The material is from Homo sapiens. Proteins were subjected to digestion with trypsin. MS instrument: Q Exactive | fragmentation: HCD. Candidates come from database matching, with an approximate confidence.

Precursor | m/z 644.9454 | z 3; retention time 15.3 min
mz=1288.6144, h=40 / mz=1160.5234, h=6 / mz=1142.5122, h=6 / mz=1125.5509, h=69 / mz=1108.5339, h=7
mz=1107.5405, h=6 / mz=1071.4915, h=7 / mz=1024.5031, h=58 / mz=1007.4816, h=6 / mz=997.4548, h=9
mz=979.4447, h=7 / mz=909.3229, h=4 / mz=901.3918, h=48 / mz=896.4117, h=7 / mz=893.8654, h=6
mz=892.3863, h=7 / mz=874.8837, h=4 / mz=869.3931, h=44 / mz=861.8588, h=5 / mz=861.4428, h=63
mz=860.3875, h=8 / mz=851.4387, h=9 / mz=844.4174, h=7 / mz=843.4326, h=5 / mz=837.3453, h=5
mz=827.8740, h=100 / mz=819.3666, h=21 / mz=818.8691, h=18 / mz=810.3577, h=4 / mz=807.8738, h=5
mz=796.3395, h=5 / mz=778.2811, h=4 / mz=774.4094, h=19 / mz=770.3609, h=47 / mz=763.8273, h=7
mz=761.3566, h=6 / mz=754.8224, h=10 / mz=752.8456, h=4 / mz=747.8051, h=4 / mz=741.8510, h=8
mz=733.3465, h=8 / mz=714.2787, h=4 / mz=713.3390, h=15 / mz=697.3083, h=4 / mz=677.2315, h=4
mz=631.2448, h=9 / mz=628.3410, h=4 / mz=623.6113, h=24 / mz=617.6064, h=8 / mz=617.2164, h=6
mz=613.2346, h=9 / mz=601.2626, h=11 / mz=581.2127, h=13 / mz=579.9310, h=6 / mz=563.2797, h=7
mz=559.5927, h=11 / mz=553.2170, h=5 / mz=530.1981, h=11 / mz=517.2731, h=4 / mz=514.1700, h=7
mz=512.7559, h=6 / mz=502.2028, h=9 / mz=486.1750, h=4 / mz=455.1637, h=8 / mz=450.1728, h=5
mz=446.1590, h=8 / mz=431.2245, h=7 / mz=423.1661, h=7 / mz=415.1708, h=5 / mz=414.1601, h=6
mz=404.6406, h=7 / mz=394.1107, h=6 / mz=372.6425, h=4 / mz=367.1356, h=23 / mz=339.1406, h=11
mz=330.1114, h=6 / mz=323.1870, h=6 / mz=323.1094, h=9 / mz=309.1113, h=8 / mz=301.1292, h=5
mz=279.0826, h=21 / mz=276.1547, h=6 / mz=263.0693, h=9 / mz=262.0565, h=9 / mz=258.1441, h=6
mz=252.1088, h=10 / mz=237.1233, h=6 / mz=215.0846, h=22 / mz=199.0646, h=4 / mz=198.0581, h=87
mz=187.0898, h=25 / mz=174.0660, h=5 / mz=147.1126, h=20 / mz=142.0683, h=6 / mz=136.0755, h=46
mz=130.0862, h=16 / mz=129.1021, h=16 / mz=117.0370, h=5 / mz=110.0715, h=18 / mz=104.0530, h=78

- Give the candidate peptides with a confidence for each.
  MM(ox)N(deam)GGHYTYSENRVEK
P(correct): 95%

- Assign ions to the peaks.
  immonium M (104.0530) | immonium H (110.0715) | y1-18 (129.1021) | y1-17 (130.0862) | immonium Y (136.0755) | y1 (147.1126) | b2-64 (215.0846) | internal GGH (252.1088) | y2-18 (258.1441) | internal M(ox)N(deam) (263.0693) | y2 (276.1547) | b2 (279.0826) | internal HY (301.1292) | b6^2 (323.1094) | y5^2 (323.1870) | b3-64 (330.1114) | internal N(deam)GGH (367.1356) | b3 (394.1107) | b7^2 (404.6406) | internal GGHY (415.1708) | y7^2 (431.2245) | b8-18^2 (446.1590) | b8^2 (455.1637) | y8^2 (512.7559) | y9^2 (563.2797) | b6-64 (581.2127) | y15^3 (601.2626) | prec-64^3 (623.6113) | y5-17 (628.3410) | y11^2 (713.3390) | y12^2 (741.8510) | y13-18^2 (761.3566) | y13^2 (770.3609) | y6 (774.4094) | y14-18^2 (818.8691) | y14-17^2 (819.3666) | y14^2 (827.8740) | y7-18 (843.4326) | y7-17 (844.4174) | y7 (861.4428) | y15-64^2 (869.3931) | y15-18^2 (892.3863) | b15^2 (893.8654) | y15^2 (901.3918) | b8 (909.3229) | y8-17 (1007.4816) | y8 (1024.5031) | y9-18 (1107.5405) | y9-17 (1108.5339) | y9 (1125.5509) | y10 (1288.6144)